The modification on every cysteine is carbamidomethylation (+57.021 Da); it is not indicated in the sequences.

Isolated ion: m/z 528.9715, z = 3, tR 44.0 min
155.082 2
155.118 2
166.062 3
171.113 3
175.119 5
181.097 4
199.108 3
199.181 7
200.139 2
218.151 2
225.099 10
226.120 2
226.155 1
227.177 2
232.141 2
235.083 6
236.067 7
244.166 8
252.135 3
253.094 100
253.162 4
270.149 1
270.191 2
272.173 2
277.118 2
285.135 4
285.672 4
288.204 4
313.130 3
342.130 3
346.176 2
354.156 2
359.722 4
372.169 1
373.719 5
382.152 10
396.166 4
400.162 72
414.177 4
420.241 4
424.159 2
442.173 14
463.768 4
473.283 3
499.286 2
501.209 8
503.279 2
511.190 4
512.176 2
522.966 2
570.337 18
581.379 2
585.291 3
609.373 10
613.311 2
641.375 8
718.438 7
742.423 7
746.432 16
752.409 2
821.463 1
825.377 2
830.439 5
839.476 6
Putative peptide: LRPLEHPTAPGAVAR
How sure: confident
Elemental formula: C70H117N23O19
Intensity explained: 24%
Bonds covered: 8 of 14
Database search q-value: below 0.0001
Neutral mass: 1583.893 Da
Labelled peaks: 175.119 y1, 473.283 y5, 570.337 y6, 285.672 y6 2+, 641.375 y7, 742.423 y8, 839.476 y9, 420.241 y9 2+, 270.191 b2, 609.373 b5, 746.432 b6, 373.719 b6 2+, 821.463 y9-H2O, 463.768 b8-H2O 2+, 499.286 b9-H2O 2+, 581.379 a5, 718.438 a6, 522.966 prec-H2O 3+, 226.120 APG internal

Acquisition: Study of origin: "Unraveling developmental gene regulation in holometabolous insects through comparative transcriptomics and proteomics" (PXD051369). The sample analysed here came from Bombyx mori. The sample: material: whole animal; time: pupa, day 3 post-pupation; stage: pupa. Enzyme used for proteolysis: trypsin. Note that the data were acquired on Orbitrap Exploris 480 with HCD fragmentation.